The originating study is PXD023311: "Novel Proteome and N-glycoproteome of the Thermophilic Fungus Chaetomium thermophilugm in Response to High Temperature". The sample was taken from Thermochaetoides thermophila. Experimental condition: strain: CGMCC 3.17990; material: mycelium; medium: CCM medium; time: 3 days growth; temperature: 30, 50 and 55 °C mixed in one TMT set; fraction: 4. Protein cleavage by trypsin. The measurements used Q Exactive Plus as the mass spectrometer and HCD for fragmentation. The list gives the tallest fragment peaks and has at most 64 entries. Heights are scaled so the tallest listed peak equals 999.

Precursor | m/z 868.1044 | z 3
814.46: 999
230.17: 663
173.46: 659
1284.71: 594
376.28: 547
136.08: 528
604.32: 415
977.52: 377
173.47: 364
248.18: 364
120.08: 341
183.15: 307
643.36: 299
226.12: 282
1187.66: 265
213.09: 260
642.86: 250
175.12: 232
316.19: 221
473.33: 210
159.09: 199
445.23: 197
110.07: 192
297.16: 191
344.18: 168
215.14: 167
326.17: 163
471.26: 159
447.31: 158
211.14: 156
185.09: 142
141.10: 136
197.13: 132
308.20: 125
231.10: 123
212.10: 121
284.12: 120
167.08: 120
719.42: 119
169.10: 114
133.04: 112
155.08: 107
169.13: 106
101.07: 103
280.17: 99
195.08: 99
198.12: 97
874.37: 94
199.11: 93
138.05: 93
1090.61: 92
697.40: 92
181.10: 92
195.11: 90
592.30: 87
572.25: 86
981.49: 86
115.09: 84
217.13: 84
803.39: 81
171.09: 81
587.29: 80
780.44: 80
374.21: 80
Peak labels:
  101.07 imm(Q)
  120.08 imm(F)
  136.08 imm(Y)
  175.12 y1
  213.09 b2-H2O
  231.10 b2
  297.16 int PQA
  308.20 int PPI
  316.19 a3
  326.17 b3-H2O
  344.18 b3
  374.21 int PIY
  445.23 b4
  471.26 int PPIY
  572.25 int PQAM[Oxidation]Q
  587.29 y5-NH3
  604.32 y5
  642.86 y11++
  643.36 y11++ iso1
  814.46 y7
  977.52 y8
  1090.61 y9
  1187.66 y10
  1284.71 y11
Candidate sequences:
  [Acetyl]-STITPQAM[Oxidation]QSSQPPIYPLPFNAR [probable, 90%]
Formula: C116H180N30O36S | Monoisotopic mass: 2601.2897 Da | Precursor error: +0.6 ppm | Share of listed intensity explained: 47% | Cleavages seen: 10 of 22 | Protein match: Cleavage and polyadenylation specificity factor subunit 5 (CTHT_0025930, G0S693) | Neutral mass: 2601.291 Da | Order not shown by the fragments: S1-T2, P5-Q12, P17-L18, P19-A22